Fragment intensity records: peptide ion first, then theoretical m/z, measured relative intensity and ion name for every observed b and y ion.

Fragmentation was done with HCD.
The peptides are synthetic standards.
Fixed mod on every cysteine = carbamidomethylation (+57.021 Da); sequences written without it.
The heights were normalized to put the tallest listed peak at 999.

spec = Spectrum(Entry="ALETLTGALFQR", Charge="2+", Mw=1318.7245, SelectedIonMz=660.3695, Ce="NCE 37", mz_values=[175.119, 185.128, 303.178, 314.171, 415.219, 450.246, 563.330, 634.367, 691.389, 792.436, 905.520, 1006.568, 1135.611], intensity_values=[215, 597, 86, 112, 109, 157, 149, 106, 637, 999, 324, 331, 193], ion=["y1", "b2", "y2", "b3", "b4", "y3", "y4", "y5", "y6", "y7", "y8", "y9", "y10"])

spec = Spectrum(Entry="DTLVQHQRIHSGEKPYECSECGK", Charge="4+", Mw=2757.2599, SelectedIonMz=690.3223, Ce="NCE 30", mz_values=[147.113, 204.134, 217.082, 330.166, 364.165, 429.234, 557.293, 565.218, 580.240, 646.293, 688.979, 734.665, 740.270, 777.352, 810.374, 848.069, 869.313, 1129.429], intensity_values=[131, 175, 246, 457, 192, 185, 141, 465, 206, 305, 259, 807, 237, 999, 776, 476, 176, 253], ion=["y1", "y2", "b2", "b3", "y3", "b4", "b5", "y9^2+", "y5", "y16^3+", "y17^3+", "y18^3+", "y6", "y19^3+", "y20^3+", "y21^3+", "y7", "y9"])

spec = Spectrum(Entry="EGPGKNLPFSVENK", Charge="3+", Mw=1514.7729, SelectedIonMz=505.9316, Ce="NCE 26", mz_values=[147.113, 187.071, 261.156, 288.653, 348.687, 390.198, 397.214, 410.714, 467.256, 469.241, 470.748, 489.267, 514.264, 576.299, 583.283, 588.325, 616.835, 665.362, 693.872, 696.367, 723.367, 820.420, 933.504, 940.489, 1047.547], intensity_values=[36, 34, 147, 54, 45, 152, 86, 999, 24, 18, 24, 187, 8, 855, 49, 40, 74, 189, 68, 215, 550, 531, 6, 12, 7], ion=["y1", "b2", "y2", "y5^2+", "b7^2+", "y3", "b8^2+", "y7^2+", "y8^2+", "b5", "b9^2+", "y4", "b10^2+", "y5", "b6", "y10^2+", "y11^2+", "y12^2+", "y13^2+", "b7", "y6", "y7", "y8", "b9", "y9"])

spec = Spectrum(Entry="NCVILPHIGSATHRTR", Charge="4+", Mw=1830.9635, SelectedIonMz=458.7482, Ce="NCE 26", mz_values=[175.119, 275.081, 374.149, 379.207, 411.558, 443.236, 449.253, 486.948, 499.778, 519.971, 568.308, 573.314, 600.317, 616.834, 673.376, 729.918], intensity_values=[45, 179, 80, 196, 999, 189, 448, 342, 264, 153, 101, 23, 167, 981, 224, 86], ion=["y1", "b2", "b3", "y10^3+", "y11^3+", "y8^2+", "y12^3+", "y13^3+", "y9^2+", "y14^3+", "y10^2+", "y15^3+", "b5", "y11^2+", "y12^2+", "y13^2+"])

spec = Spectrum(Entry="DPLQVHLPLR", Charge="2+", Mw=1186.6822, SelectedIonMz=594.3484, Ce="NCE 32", mz_values=[175.119, 213.087, 288.203, 318.203, 326.171, 367.737, 385.256, 431.767, 454.230, 488.309, 498.340, 507.293, 536.835, 553.298, 635.399, 690.357, 734.467, 803.441, 862.526, 900.494, 975.610, 1013.578], intensity_values=[106, 173, 18, 43, 166, 30, 398, 104, 251, 177, 269, 3, 999, 129, 723, 103, 541, 86, 464, 5, 132, 10], ion=["y1", "b2", "y2", "y5^2+", "b3", "y6^2+", "y3", "y7^2+", "b4", "y8^2+", "y4", "b9^2+", "y9^2+", "b5", "y5", "b6", "y6", "b7", "y7", "b8", "y8", "b9"])

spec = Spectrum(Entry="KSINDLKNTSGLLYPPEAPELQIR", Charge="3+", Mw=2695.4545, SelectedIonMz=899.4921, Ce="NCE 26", mz_values=[175.119, 216.134, 288.203, 329.218, 378.224, 443.261, 526.790, 529.346, 558.288, 575.317, 579.809, 636.351, 656.848, 671.372, 692.893, 755.441, 774.425, 799.467, 822.951, 826.478, 913.510, 955.521, 971.518, 1014.558, 1052.573, 1149.626, 1158.611, 1271.695, 1312.690, 1384.779, 1547.843], intensity_values=[12, 6, 7, 9, 8, 9, 66, 14, 32, 999, 9, 57, 41, 44, 84, 74, 150, 16, 41, 47, 9, 20, 6, 10, 156, 407, 6, 7, 36, 20, 28], ion=["y1", "b2", "y2", "b3", "y6^2+", "b4", "y9^2+", "y4", "b5", "y10^2+", "b11^2+", "b12^2+", "y11^2+", "b6", "b13^2+", "y6", "b14^2+", "b7", "b15^2+", "y7", "b8", "y8", "b18^2+", "b9", "y9", "y10", "b11", "b12", "y11", "b13", "b14"])

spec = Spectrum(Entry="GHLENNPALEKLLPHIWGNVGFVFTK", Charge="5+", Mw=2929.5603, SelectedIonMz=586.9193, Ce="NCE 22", mz_values=[147.113, 195.088, 247.652, 248.160, 308.172, 321.186, 333.154, 349.697, 381.680, 395.229, 399.231, 417.199, 473.741, 494.297, 538.262, 555.302, 577.803, 641.366, 655.023, 665.300, 674.030, 698.387, 712.045, 715.394, 745.067, 756.096, 764.075, 813.097, 832.449, 846.120, 888.991, 1075.517, 1145.608], intensity_values=[24, 35, 62, 47, 8, 66, 5, 53, 6, 216, 17, 21, 8, 288, 11, 7, 17, 259, 14, 19, 77, 333, 999, 35, 93, 15, 300, 79, 11, 10, 12, 9, 11], ion=["y1", "b2", "y4^2+", "y2", "b3", "y5^2+", "b6^2+", "y6^2+", "b7^2+", "y3", "y7^2+", "b8^2+", "b9^2+", "y4", "b10^2+", "b15^3+", "y10^2+", "y5", "b17^3+", "b6", "b18^3+", "y6", "b19^3+", "b13^2+", "b20^3+", "y20^3+", "b21^3+", "b22^3+", "b15^2+", "b23^3+", "b16^2+", "b10", "b21^2+"])

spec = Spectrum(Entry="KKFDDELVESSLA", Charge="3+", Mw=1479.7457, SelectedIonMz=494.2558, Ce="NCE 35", mz_values=[129.102, 203.139, 257.197, 290.171, 317.663, 382.185, 404.266, 438.727, 488.261, 519.293, 552.782, 596.298, 634.320, 639.814, 696.356, 763.362, 876.446, 975.515, 1104.557, 1278.621], intensity_values=[999, 500, 91, 27, 41, 57, 34, 573, 516, 82, 355, 112, 96, 46, 40, 216, 587, 342, 93, 32], ion=["b2^2+", "y2", "b2", "y3", "b5^2+", "b6^2+", "b3", "b7^2+", "b8^2+", "b4", "b9^2+", "b10^2+", "b5", "b11^2+", "b12^2+", "b6", "b7", "b8", "b9", "b11"])